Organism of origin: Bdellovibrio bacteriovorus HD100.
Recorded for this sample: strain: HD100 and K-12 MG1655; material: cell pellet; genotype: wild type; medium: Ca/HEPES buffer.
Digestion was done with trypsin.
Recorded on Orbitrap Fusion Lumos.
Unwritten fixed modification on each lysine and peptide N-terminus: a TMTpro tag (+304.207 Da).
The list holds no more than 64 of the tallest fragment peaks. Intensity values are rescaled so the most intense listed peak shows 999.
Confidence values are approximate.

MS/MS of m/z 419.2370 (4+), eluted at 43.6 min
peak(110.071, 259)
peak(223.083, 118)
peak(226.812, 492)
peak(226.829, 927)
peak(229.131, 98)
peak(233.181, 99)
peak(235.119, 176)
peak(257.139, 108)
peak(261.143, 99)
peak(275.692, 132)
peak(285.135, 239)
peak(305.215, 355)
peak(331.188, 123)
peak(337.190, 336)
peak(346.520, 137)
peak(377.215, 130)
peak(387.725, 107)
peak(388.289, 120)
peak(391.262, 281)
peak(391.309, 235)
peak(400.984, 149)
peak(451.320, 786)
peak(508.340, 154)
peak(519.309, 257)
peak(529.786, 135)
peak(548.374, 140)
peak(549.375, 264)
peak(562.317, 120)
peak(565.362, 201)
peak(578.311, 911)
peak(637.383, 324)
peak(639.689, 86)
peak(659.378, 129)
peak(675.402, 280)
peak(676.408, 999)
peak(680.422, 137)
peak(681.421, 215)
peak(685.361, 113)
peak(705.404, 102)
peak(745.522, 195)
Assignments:
imm H: 110.07
intact tag: 305.22
b6³⁺: 346.52
b4²⁺: 377.22
y4²⁺: 387.73
y1: 451.32
b2: 519.31
y6²⁺: 529.79
y7²⁺: 578.31
y3: 637.38
Candidate: DVPHFHGEK - almost certain
Chemical formula: C64[13C]14H118N16[15N]4O20
Monoisotopic mass: 1672.9182 Da
Mass error: +0.4 ppm
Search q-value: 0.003
Protein: FMN oxidoreductase (Bd2664, Q6MJV4)
Residues: 72-80
Protein's organism: Bdellovibrio bacteriovorus
Order not shown by the fragments: D1-V2, G7-E8